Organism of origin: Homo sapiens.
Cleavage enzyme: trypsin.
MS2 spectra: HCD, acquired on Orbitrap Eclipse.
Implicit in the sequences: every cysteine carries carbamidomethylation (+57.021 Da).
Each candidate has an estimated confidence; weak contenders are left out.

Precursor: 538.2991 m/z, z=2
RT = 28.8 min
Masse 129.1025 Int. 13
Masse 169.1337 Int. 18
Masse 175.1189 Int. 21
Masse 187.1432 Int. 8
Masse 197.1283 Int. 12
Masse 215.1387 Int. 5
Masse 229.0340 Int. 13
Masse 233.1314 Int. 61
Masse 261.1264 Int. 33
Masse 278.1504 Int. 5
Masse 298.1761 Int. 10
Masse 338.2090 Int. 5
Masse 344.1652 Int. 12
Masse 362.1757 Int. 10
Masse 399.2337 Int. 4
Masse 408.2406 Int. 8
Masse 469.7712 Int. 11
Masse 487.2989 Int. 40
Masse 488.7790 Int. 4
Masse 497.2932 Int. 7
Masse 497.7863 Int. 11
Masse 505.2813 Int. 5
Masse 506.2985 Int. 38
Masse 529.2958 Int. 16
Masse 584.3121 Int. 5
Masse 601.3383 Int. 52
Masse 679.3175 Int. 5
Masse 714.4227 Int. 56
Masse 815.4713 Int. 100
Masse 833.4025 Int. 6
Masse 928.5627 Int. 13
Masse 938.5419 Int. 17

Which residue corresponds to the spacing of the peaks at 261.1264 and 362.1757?
The two peaks differ by 101.0493; this matches threonine (T), residue mass 101.0477.

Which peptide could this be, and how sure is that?
1. M[+15.9949]LTINPSKR (0.99)

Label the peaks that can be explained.
175.1189 y1, 187.1432 int LT-CO, 197.1283 b2-CH4SO, 215.1387 int LT, 233.1314 a2, 261.1264 b2, 298.1761 b3-CH4SO, 344.1652 b3-H2O, 362.1757 b3, 399.2337 y7-H2O 2+, 408.2406 y7 2+, 487.2989 y4, 506.2985 precursor-CH4SO 2+, 529.2958 precursor-H2O 2+, 584.3121 y5-NH3, 601.3383 y5, 714.4227 y6, 815.4713 y7, 928.5627 y8

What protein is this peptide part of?
Calcium/calmodulin-dependent protein kinase type II subunit alpha (CAMK2A, Q9UQM7), residues 251 to 259.

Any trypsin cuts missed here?
The enzyme failed to cut after K8, giving a count of 1.